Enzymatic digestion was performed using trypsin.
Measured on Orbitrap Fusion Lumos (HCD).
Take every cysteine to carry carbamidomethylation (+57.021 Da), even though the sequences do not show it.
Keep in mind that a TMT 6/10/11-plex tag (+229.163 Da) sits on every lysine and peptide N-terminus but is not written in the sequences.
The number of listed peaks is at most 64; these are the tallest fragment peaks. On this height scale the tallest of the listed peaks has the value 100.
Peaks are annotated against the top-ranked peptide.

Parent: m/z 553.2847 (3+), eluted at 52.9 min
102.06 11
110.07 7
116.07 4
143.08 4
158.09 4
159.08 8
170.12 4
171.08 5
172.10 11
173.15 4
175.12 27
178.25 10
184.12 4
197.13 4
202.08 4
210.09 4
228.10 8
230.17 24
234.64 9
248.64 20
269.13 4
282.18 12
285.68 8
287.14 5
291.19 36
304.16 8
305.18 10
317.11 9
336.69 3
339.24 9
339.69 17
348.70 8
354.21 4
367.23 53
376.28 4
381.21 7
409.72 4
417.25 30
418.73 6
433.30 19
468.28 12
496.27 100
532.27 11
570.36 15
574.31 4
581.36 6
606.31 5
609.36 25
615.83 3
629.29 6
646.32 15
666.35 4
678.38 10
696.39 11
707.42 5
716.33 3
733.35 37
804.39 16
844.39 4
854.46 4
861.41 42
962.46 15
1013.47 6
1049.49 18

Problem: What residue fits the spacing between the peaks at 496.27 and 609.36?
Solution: Spacing 113.09 -> leucine or isoleucine (L/I), residue mass 113.08.

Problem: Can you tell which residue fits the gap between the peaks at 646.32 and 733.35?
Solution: The gap comes to 87.03. The residue that fits is serine (S), residue mass 87.03.

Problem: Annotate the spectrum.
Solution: 175.12 y1 +R; 304.16 y2 +E; 417.25 y3 +L; 532.27 y4 +D; 646.32 y5 +N; 733.35 y6 +S; 804.39 y7 +A; 861.41 y8 +G; 962.46 y9 +T; 1049.49 y10 +S; 367.23 b1 +H; 184.12 b1^2+; 496.27 b2 +E; 248.64 b2^2+; 609.36 b3 +I; 305.18 b3^2+; 696.39 b4 +S; 348.70 b4^2+; 854.46 b6 +TG; 158.09 y1-NH3; 287.14 y2-NH3; 629.29 y5-NH3; 716.33 y6-NH3; 844.39 y8-NH3; 678.38 b4-H2O; 339.69 b4-H2O^2+; 418.73 b6-H2O^2+; 339.24 a1; 468.28 a2; 581.36 a3; 159.08 int(TG); 202.08 int(SN); 317.11 int(SND); 102.06 immonium E; 110.07 immonium H; 230.17 intact tag

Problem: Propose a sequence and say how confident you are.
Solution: HEISTGASNDLER
Match confidence: 99%
Runners-up: none in contention

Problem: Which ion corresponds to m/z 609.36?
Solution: The m/z 609.36 peak is b3, meaning the first 3 residues (HEI), charge 1+.

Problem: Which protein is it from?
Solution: ATP-dependent zinc metalloprotease FtsH (ftsH, B8FZD0), residues 486 to 498.

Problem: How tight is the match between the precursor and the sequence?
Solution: Theoretical m/z = 553.2829, thus error = +3.2 ppm.

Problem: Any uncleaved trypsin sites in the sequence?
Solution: No, none.